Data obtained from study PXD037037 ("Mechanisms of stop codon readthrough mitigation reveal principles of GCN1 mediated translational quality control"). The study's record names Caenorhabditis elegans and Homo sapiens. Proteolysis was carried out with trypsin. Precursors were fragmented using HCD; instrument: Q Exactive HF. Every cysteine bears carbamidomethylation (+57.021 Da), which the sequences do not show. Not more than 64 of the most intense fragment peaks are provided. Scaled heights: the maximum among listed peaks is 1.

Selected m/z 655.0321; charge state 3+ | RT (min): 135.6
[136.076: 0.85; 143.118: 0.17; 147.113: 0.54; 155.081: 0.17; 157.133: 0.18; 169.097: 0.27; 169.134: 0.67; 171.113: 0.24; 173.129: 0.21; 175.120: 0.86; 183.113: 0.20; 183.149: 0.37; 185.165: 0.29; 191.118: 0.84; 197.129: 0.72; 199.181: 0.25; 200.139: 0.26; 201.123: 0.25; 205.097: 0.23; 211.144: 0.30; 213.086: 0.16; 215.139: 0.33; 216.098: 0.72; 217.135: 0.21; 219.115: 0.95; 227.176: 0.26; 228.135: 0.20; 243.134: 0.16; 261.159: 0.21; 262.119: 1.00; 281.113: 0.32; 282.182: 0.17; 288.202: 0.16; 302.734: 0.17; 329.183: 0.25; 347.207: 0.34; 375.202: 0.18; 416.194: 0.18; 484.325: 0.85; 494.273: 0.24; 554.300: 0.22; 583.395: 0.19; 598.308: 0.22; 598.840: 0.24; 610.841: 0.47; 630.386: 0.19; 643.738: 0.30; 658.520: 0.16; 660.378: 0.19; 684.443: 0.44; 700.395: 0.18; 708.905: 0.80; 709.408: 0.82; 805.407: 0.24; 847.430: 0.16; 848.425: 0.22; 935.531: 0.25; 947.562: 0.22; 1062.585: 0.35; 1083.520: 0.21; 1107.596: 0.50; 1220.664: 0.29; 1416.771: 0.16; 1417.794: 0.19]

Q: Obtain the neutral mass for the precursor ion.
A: 1962.074 Da, from (m/z − 1.00728) × 3.

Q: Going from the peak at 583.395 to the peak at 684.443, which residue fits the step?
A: The separation is 101.048, consistent with threonine (T) at residue mass 101.048.

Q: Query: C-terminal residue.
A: Arginine, symbol R.

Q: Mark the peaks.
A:
m/z 175.120: y1
m/z 191.118: a2
m/z 219.115: b2
m/z 329.183: internal TNL
m/z 416.194: b4-H2O
m/z 484.325: y4
m/z 554.300: y10^2
m/z 583.395: y5
m/z 610.841: y11^2
m/z 660.378: y12^2
m/z 684.443: y6
m/z 700.395: y13-NH3^2
m/z 708.905: y13^2
m/z 709.408: y13^2 13C
m/z 1107.596: y10

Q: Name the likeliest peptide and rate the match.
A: AFTNLPVIGDNHTVPIVR [99%]

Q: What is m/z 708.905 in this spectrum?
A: m/z 708.905, ion y13^2, the last 13 residues (PVIGDNHTVPIVR), charge 2+.

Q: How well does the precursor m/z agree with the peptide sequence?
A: m/z (calc) = 655.0302; error = +2.9 ppm.

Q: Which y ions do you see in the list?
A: y1, y4, y5, y6, y10, y11, y12 and y13.

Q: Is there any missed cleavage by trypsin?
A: No missed cleavages.